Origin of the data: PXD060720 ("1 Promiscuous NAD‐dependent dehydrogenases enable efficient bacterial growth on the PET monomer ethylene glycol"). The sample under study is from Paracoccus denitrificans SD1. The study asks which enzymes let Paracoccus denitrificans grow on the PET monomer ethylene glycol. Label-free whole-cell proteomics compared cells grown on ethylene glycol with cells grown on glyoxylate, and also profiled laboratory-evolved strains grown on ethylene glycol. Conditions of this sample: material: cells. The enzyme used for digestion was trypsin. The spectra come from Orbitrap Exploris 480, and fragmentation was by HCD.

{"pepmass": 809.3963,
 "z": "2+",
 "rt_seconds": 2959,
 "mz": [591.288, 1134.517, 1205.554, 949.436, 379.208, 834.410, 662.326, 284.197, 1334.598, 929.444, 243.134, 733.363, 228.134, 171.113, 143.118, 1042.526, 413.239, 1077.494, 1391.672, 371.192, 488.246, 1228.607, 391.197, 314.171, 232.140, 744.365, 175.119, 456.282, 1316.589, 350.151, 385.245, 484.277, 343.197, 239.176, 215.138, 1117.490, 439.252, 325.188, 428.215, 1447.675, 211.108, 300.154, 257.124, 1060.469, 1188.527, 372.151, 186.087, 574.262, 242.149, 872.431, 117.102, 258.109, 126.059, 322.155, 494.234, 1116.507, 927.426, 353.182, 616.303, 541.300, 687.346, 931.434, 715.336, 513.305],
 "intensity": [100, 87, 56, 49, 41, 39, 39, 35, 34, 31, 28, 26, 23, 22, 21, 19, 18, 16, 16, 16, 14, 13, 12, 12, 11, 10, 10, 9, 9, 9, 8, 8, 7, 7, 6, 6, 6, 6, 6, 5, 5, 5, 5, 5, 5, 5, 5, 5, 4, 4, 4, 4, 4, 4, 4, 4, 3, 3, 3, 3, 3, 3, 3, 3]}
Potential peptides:
1. GIIEAGQDTAAPDFGR, almost certain, 99%
Precursor error: -0.9 ppm; Share of listed intensity explained: 78%; Observed mass: 1616.778 Da
Peak labels: 143.12 a2+; 171.11 b2+; 175.12 y1+; 186.09 int(GQ); 215.14 int(IE-CO); 232.14 y2+; 243.13 int(IE); 257.12 int(AGQ); 258.11 int(EAG); 284.20 b3+; 314.17 int(IEA); 371.19 int(IEAG); 372.15 int(AGQD); 379.21 y3+; 385.25 a4+; 413.24 b4+; 456.28 a5+; 484.28 b5+; 494.23 y4+; 513.31 a6+; 541.30 b6+; 574.26 y5-NH3+; 591.29 y5+; 662.33 y6+; 715.34 y14-H2O++; 733.36 y7+; 834.41 y8+; 931.43 y9-H2O+; 949.44 y9+; 1060.47 y10-NH3+; 1077.49 y10+; 1116.51 y11-H2O+; 1117.49 y11-NH3+; 1134.52 y11+; 1188.53 y12-NH3+; 1205.55 y12+; 1316.59 y13-H2O+; 1334.60 y13+; 1447.68 y14+
Another precursor seems to contribute: VQYWLGQGAQPTDR [z=2] - 228.13 b2+; 391.20 b3+; 488.25 y4+; 616.30 y5+; 687.35 y6+; 744.37 y7+; 929.44 y9+; 1042.53 y10+; 1228.61 b11+; 1391.67 y12+